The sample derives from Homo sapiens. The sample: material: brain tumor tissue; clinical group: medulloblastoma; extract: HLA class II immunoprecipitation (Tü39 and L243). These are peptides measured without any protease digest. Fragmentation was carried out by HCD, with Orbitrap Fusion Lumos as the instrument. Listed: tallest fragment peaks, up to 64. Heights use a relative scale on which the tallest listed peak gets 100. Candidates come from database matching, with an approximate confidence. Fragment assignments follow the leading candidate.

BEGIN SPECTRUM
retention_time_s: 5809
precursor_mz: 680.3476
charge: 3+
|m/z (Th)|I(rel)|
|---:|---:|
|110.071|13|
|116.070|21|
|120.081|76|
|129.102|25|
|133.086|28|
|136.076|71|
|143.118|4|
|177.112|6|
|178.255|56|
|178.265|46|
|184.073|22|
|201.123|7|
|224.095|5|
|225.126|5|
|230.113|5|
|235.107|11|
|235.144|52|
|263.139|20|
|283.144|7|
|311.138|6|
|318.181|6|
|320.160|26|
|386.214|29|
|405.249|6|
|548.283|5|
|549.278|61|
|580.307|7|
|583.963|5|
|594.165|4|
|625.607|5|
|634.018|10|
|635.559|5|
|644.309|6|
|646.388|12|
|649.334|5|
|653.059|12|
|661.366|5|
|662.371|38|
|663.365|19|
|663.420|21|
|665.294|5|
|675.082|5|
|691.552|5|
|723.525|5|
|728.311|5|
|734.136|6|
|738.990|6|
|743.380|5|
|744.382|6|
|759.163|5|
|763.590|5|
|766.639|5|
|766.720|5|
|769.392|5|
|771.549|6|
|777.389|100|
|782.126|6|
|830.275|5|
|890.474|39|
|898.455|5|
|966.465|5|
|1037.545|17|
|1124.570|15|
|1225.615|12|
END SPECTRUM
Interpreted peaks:
116.07  y1
230.11  y2
386.21  y3
549.28  y4
662.37  y5
777.39  y6
890.47  y7
1037.55  y8
1124.57  y9
1225.62  y10
263.14  b2
320.16  b3
580.31  b5
743.38  b6
235.14  a2
235.11  int. YA
283.14  int. FY-CO
311.14  int. FY
318.18  int. GIF
548.28  int. DLYR
120.08  Imm-F
136.08  Imm-Y
Peptide candidates: {"VYGIFYATSFLDLYRNP": "confident"}
Molecular formula: C99H139N21O26
Intensity explained: 59%
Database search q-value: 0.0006
Precursor neutral mass: 2038.021 Da